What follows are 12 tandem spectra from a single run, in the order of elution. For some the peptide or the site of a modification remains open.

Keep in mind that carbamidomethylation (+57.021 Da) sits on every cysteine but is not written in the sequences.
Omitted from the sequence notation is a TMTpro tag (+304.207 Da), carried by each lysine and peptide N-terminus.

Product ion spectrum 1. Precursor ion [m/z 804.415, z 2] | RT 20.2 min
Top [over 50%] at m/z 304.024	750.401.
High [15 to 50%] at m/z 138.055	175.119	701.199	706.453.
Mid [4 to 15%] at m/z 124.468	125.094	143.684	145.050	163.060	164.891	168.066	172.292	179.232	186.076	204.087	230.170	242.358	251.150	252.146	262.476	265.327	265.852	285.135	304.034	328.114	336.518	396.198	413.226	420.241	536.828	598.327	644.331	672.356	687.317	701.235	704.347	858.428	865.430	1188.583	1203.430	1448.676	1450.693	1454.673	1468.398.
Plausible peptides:
1) DSHVDSHLHTR: 0.99
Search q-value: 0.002
Assignments: 750.401: y6+ | 175.119: y1+ | 1188.583: y10+ | 420.241: b1+ | 865.430: y7+ | 858.428: b5+ | 396.198: y3-NH3+ | 413.226: y3+ | 644.331: b3+

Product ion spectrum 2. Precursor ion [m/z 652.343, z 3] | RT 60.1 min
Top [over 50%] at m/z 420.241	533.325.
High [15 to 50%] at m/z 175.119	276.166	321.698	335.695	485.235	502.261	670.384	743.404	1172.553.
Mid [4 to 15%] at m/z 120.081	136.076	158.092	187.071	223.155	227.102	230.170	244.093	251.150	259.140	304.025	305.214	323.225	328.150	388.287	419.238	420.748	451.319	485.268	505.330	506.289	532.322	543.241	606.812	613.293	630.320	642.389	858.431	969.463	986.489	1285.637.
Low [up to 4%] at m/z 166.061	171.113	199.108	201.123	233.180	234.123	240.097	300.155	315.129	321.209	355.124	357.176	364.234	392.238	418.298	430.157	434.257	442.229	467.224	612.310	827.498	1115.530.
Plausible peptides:
1) DLHLGEQDLQPETR: 0.99
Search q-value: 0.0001
Assignments: 533.325: b2+ | 420.241: b1+ | 335.695: b3++ | 276.166: y2+ | 502.261: y4+ | 743.404: y6+ | 175.119: y1+ | 1172.553: y10+ | 670.384: b3+ | 485.235: y4-NH3+ | 251.150: int LH | 505.330: a2+ | 606.812: b8++ | 642.389: a3+ | 858.431: y7+ | 305.214: whole tag | 1285.637: y11+ | 986.489: y8+ | 158.092: y1-NH3+ | 223.155: int LH-CO | 259.140: y2-NH3+ | 227.102: int PE | 420.748: b5++ | 630.320: y5+ | 485.268: b6++ | 969.463: y8-NH3+ | 187.071: int GE | 613.293: y5-NH3+ | 244.093: int QD | 328.150: int PET | 430.157: int GEQD | 1115.530: y9+ | 199.108: int PE-CO | 171.113: int LG | 392.238: b4++ | 364.234: int LHL | 315.129: int GEQ | 357.176: int QDL | 612.310: y5-H2O+ | 300.155: int LGE

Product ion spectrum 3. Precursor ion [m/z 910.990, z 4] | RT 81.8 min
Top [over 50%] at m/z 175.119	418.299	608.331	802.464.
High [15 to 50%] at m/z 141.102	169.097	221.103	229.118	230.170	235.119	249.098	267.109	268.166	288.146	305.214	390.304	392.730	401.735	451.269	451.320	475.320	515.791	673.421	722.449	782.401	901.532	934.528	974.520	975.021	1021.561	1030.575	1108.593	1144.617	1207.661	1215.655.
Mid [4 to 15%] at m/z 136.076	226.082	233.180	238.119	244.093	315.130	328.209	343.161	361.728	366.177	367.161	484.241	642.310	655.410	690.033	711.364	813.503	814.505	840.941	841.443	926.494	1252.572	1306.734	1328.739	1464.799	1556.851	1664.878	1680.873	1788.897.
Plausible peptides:
1) IGPTEVENALVEHPAVSESAVVSSPDKDR: 0.99
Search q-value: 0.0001
Assignments: 802.464: b5+ | 418.299: b1+ | 175.119: y1+ | 169.097: int PA | 975.021: y16++ iso1 | 1108.593: y7+ | 901.532: b6+ | 305.214: whole tag | 974.520: y16++ | 722.449: y3+ | 475.320: b2+ | 1207.661: y8+ | 390.304: a1+ | 235.119: int HP | 1030.575: b7+ | 267.109: int EH | 673.421: b4+ | 934.528: y5+ | 1215.655: b9+ | 141.102: int PA-CO | 249.098: int EH-H2O | 268.166: int PAV | 229.118: int EV | 1144.617: b8+ | 1021.561: y6+ | 244.093: int EN | 841.443: y13++ iso1 | 361.728: y3++ | 1306.734: y9+ | 366.177: int VEH | 1464.799: y11+ | 840.941: y13++ | 226.082: int EN-H2O | 1680.873: y13+ | 484.241: int PAVSE | 343.161: int VEN | 1328.739: b10+ | 655.410: b4-H2O+ | 315.130: int ENA | 1556.851: b12+

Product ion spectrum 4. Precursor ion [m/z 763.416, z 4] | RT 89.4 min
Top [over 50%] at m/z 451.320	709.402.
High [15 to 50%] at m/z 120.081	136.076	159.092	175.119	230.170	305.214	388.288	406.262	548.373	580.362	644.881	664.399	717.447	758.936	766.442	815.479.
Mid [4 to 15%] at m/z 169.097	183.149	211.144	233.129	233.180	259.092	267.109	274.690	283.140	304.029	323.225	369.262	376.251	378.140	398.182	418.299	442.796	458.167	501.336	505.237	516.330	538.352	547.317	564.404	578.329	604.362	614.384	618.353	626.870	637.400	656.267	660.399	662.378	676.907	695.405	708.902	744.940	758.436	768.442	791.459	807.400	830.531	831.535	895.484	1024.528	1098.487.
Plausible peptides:
1) KFFQEEVIPYHEEWEK: 0.99
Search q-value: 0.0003
Assignments: 451.320: y1+ | 709.402: b6++ | 758.936: b7++ | 580.362: y2+ | 305.214: whole tag | 120.081: imm(F) | 136.076: imm(Y) | 159.092: imm(W) | 815.479: b8++ | 644.881: b5++ | 766.442: y3+ | 895.484: y4+ | 267.109: int HE | 516.330: b3++ | 369.262: b1++ | 442.796: b2++ | 1024.528: y5+ | 398.182: int PYH | 259.092: int EE | 656.267: int PYHEE | 183.149: int IP-CO | 211.144: int IP

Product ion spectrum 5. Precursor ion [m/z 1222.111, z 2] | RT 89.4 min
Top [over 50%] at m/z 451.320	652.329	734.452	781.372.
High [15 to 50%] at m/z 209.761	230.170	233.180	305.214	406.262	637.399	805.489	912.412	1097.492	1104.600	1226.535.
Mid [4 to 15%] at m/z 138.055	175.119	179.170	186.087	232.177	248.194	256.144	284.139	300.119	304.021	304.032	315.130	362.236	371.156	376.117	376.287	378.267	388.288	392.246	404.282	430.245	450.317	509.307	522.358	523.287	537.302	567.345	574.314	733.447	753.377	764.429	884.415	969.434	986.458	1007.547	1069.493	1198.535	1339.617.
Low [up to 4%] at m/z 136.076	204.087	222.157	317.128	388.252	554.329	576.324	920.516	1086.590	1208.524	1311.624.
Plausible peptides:
1) TMDEMGQEIPSDAPWK: 0.99
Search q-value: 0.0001
Assignments: 451.320: y1+ | 734.452: y3+ | 652.329: b3+ | 781.372: b4+ | 305.214: whole tag | 805.489: y4+ | 1226.535: b8+ | 1104.600: y7+ | 406.262: b1+ | 912.412: b5+ | 637.399: y2+ | 1097.492: b7+ | 969.434: b6+ | 300.119: int PSD | 537.302: b2+ | 753.377: a4+ | 371.156: int PSDA | 1339.617: b9+ | 1069.493: a7+ | 884.415: a5+ | 256.144: int PW-CO | 1198.535: a8+ | 378.267: a1+ | 186.087: int GQ | 315.130: int GQE | 509.307: a2+ | 284.139: int PW | 1007.547: y6+ | 376.117: int MDE | 317.128: int MGQ | 920.516: y5+ | 1208.524: b8-H2O+ | 1086.590: y7-H2O+ | 1311.624: a9+

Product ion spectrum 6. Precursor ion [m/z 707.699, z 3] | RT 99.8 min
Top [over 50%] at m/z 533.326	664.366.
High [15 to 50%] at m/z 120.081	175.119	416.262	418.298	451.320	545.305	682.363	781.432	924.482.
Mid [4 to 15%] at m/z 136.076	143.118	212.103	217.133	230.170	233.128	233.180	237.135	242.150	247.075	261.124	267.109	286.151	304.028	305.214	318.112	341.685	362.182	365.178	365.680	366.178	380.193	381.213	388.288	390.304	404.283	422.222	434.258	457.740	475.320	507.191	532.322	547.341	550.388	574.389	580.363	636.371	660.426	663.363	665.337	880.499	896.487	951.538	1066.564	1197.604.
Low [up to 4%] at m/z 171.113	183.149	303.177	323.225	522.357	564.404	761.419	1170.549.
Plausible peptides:
1) LDMPYMDAVVHEIQR: 0.99
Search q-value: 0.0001
Assignments: 664.366: b3+ | 533.326: b2+ | 682.363: y5+ | 781.432: y6+ | 175.119: y1+ | 545.305: y4+ | 924.482: b5+ | 416.262: y3+ | 418.298: b1+ | 233.128: int PY-CO | 507.191: int DMPY | 341.685: y5++ | 366.178: int VHE | 305.214: whole tag | 951.538: y8+ | 136.076: imm(Y) | 267.109: int HE | 1066.564: y9+ | 636.371: a3+ | 261.124: int PY | 880.499: y7+ | 237.135: int VH | 247.075: int DM | 896.487: a5+ | 1197.604: y10+ | 318.112: int MDA | 390.304: a1+ | 362.182: int HEI-H2O | 380.193: int HEI | 665.337: y5-NH3+ | 143.118: int AV-CO | 286.151: y2-NH3+ | 242.150: int IQ | 303.177: y2+ | 761.419: b4+ | 1170.549: b7+ | 171.113: int AV

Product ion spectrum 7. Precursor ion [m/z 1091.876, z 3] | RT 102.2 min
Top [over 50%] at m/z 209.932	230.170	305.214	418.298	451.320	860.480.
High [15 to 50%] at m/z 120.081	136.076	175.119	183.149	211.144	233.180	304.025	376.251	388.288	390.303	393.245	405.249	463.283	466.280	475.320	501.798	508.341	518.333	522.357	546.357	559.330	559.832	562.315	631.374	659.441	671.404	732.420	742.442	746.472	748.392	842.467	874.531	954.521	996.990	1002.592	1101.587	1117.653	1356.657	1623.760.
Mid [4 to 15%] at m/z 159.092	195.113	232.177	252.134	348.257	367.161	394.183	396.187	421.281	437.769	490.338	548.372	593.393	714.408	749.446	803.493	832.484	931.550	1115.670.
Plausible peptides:
1) AADWLFSADVNRPPGSTVYTCMLNQR: 0.60
Assignments: 305.214: whole tag | 562.315: b3+ | 376.251: b1+ | 175.119: y1+ | 996.990: y17++ | 120.081: imm(F) | 136.076: imm(Y) | 1356.657: y23++ | 1623.760: y14+ | 748.392: b4+ | 348.257: a1+ | 159.092: imm(W)

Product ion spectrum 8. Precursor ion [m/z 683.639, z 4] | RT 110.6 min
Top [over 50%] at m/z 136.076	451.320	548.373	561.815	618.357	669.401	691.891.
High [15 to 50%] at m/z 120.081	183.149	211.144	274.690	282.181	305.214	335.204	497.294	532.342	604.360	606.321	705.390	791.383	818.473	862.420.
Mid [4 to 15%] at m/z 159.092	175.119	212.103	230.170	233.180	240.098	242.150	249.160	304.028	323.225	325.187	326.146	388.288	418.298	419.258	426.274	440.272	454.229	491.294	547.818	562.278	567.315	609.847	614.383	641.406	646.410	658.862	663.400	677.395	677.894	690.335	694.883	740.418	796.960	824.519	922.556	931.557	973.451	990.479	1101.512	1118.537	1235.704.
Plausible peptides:
1) NLHPLNELFPLAYIEDPK: 0.99
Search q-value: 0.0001
Assignments: 561.815: b7++ | 548.373: y2+ | 618.357: b8++ | 136.076: imm(Y) | 451.320: y1+ | 669.401: b3+ | 691.891: b9++ | 183.149: int PL-CO | 120.081: imm(F) | 274.690: y2++ | 211.144: int PL | 497.294: b6++ | 532.342: b2+ | 282.181: int PLA | 305.214: whole tag | 335.204: b3++ | 641.406: a3+ | 440.272: b5++ | 454.229: int PLNE | 663.400: y3+ | 419.258: b1+ | 325.187: int PLN | 567.315: int PLNEL | 740.418: b10++ | 609.847: b8-NH3++ | 796.960: b11++ | 1235.704: b8+

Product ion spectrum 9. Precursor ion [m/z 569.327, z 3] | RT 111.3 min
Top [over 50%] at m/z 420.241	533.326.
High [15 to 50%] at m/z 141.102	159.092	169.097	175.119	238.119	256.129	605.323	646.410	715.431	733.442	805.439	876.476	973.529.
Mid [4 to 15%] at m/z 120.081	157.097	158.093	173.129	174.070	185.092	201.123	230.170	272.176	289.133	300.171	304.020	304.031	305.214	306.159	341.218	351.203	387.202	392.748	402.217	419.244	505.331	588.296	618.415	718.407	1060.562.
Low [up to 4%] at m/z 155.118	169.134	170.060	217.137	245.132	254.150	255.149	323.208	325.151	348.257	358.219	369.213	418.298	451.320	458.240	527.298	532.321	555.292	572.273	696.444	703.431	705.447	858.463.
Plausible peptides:
1) DLLSPASIWLMR: 0.99
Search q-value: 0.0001
Assignments: 420.241: b1+ | 533.326: b2+ | 646.410: b3+ | 805.439: y6+ | 605.323: y4+ | 175.119: y1+ | 141.102: int PA-CO | 159.092: imm(W) | 876.476: y7+ | 973.529: y8+ | 169.097: int PA | 733.442: b4+ | 715.431: b4-H2O+ | 238.119: int SPA-H2O | 256.129: int SPA | 289.133: y2-NH3+ | 505.331: a2+ | 300.171: int IW | 718.407: y5+ | 419.244: y3+ | 618.415: a3+ | 387.202: int SIW | 173.129: int LS-CO | 272.176: int IW-CO | 157.097: int SP-CO | 306.159: y2+ | 588.296: y4-NH3+ | 402.217: y3-NH3+ | 158.093: y1-NH3+ | 185.092: int SP | 1060.562: y9+ | 305.214: whole tag | 201.123: int LS | 705.447: a4+ | 369.213: int LSPA | 858.463: y7-H2O+ | 217.137: int LM-CO | 245.132: int LM | 555.292: int PASIW | 458.240: int ASIW

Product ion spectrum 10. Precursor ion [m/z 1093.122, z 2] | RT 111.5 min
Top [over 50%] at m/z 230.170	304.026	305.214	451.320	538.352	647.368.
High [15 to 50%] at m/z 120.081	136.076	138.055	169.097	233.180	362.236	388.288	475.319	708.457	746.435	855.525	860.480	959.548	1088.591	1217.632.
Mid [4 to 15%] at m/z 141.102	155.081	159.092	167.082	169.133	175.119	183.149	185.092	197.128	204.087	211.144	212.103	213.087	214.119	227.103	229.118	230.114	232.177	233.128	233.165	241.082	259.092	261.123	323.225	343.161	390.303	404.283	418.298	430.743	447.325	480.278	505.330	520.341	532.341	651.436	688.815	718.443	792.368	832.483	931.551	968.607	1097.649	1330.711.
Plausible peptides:
1) GLGDVNVEELFGISK: 0.99
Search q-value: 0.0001
Assignments: 647.368: b4+ | 451.320: y1+ | 538.352: y2+ | 305.214: whole tag | 860.480: b6+ | 362.236: b1+ | 708.457: y4+ | 120.081: imm(F) | 475.319: b2+ | 855.525: y5+ | 746.435: b5+ | 1217.632: b9+ | 959.548: b7+ | 1088.591: b8+ | 532.341: b3+ | 259.092: int EE | 447.325: a2+ | 214.119: int VN | 651.436: y3+ | 968.607: y6+ | 229.118: int VE | 931.551: a7+ | 832.483: a6+ | 1330.711: b10+ | 1097.649: y7+ | 718.443: a5+ | 343.161: int NVE | 241.082: int EE-H2O | 520.341: y2-H2O+

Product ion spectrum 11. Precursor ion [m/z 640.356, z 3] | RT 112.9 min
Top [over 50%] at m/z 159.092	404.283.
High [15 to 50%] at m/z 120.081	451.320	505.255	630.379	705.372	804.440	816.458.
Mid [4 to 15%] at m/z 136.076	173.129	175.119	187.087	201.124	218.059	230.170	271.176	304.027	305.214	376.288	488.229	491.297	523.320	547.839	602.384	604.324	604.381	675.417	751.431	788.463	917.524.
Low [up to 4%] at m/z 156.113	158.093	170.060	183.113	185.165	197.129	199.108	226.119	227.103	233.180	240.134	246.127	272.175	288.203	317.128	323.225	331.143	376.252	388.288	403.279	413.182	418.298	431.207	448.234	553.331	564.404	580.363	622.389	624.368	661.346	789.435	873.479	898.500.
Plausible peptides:
1) VPEWWLVTVGCIR: 0.99
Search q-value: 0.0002
Assignments: 159.092: imm(W) | 404.283: b1+ | 630.379: b3+ | 816.458: b4+ | 705.372: y6+ | 804.440: y7+ | 505.255: y4+ | 376.288: a1+ | 175.119: y1+ | 305.214: whole tag | 604.324: y5+ | 917.524: y8+ | 788.463: a4+ | 218.059: int GC | 201.124: int VT | 271.176: y2-NH3+ | 173.129: int VT-CO | 488.229: y4-NH3+ | 602.384: a3+ | 227.103: int PE | 317.128: int VGC | 288.203: y2+ | 413.182: int PEW | 158.093: y1-NH3+ | 183.113: int VT-H2O | 448.234: y3+ | 331.143: int GCI | 431.207: y3-NH3+ | 199.108: int PE-CO

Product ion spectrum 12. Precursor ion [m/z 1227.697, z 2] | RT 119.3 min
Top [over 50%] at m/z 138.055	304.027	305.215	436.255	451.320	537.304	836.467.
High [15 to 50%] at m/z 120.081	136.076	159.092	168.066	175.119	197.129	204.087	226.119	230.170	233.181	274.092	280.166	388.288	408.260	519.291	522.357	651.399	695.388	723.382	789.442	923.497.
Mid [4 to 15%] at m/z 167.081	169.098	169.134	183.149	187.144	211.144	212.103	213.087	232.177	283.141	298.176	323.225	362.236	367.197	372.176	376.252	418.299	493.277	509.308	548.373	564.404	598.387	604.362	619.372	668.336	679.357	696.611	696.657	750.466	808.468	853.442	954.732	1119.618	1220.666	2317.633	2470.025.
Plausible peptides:
1) MTWISPVTLEELVEAK: 0.99
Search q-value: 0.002
Assignments: 451.320: y1+ | 436.255: b1+ | 537.304: b2+ | 305.215: whole tag | 836.467: b4+ | 723.382: b3+ | 522.357: y2+ | 695.388: a3+ | 923.497: b5+ | 280.166: int ISP-H2O | 651.399: y3+ | 408.260: a1+ | 197.129: int PV | 159.092: imm(W) | 519.291: b2-H2O+ | 169.134: int PV-CO | 808.468: a4+ | 750.466: y4+ | 298.176: int ISP | 1220.666: b8+ | 509.308: a2+ | 1119.618: b7+ | 372.176: int LEE

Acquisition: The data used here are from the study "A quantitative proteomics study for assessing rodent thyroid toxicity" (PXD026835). The sample comes from Rattus norvegicus. Tissue lysed in RIPA buffer with inhibitors; SP3 digestion with trypsin; TMTpro 16-plex labelling; two fractions; nano-LC (UltiMate 3000, NanoMate ESI) on Q Exactive HF, top-15 data-dependent acquisition. Sample details: strain: Wistar (RjHan:WI), male; material: liver; fraction: 2. Peptides were generated by digestion with trypsin. Precursors were fragmented using HCD; instrument: Q Exactive HF.